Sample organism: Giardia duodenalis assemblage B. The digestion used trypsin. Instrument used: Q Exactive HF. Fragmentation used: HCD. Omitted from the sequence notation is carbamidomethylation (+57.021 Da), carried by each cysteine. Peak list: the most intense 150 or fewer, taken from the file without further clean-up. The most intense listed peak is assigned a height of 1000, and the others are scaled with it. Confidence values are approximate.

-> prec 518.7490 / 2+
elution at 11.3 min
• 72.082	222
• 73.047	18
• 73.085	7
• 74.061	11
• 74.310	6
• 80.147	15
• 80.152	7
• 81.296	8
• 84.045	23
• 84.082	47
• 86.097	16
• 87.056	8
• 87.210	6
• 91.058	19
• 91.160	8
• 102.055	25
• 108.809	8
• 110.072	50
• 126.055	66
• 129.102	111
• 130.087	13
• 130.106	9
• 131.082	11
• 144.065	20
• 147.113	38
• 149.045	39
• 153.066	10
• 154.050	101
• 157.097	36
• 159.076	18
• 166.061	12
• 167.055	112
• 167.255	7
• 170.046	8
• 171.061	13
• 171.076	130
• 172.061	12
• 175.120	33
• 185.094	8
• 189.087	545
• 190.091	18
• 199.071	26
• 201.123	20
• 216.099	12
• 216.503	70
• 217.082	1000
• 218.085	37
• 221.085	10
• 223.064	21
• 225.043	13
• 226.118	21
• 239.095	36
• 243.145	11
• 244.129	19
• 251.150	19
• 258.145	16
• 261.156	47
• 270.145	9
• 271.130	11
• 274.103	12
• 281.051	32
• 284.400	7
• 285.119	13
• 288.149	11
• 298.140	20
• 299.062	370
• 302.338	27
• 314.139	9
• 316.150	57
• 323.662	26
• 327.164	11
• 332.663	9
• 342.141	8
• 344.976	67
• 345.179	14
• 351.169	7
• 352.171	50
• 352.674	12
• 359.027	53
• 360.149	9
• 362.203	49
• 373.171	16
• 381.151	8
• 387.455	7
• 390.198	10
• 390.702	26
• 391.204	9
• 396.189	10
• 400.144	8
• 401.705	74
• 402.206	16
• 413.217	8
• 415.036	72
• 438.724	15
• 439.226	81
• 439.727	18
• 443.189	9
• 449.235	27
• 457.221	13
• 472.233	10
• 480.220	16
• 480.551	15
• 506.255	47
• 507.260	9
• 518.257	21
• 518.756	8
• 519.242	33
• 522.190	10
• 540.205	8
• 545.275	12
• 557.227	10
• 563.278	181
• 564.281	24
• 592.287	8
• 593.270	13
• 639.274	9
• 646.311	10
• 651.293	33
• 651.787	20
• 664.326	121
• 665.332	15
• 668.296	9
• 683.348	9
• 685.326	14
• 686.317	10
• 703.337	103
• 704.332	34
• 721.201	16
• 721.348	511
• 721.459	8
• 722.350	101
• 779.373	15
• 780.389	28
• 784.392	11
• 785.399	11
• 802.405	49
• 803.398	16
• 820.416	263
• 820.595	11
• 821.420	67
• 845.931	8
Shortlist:
  SEVGTGGSTNK - firm
Mods: none
Calculated monoisotopic mass: 1035.4833 Da
Neutral mass: 1035.483 Da
Termini: one end was not made by the enzyme
Residues whose order the peaks leave open: S1-E2
Peak labels:
147.113 y1
261.156 y2
362.203 y3
449.235 y4
506.255 y5
563.278 y6
664.326 y7
332.663 y7^2
721.348 y8
820.416 y9
217.082 b2
316.150 b3
373.171 b4
129.102 y1-H2O
130.087 y1-NH3
243.145 y2-H2O
244.129 y2-NH3
345.179 y3-NH3
646.311 y7-H2O
323.662 y7-H2O^2
703.337 y8-H2O
352.171 y8-H2O^2
802.405 y9-H2O
401.705 y9-H2O^2
199.071 b2-H2O
298.140 b3-H2O
189.087 a2
131.082 internal-GT-CO
157.097 internal-VG
159.076 internal-GT
216.099 internal-TN
258.145 internal-VGT
360.149 internal-GSTN
72.082 immonium V
74.061 immonium T
84.045 immonium E-H2O
84.082 immonium K-NH3
87.056 immonium N
102.055 immonium E
73.085 immonium V+i
130.106 y1-H2O+i
190.091 a2+i
218.085 b2+i
352.674 y8-H2O^2+i
402.206 y9-H2O^2+i
507.260 y5+i
564.281 y6+i
665.332 y7+i
722.350 y8+i
821.420 y9+i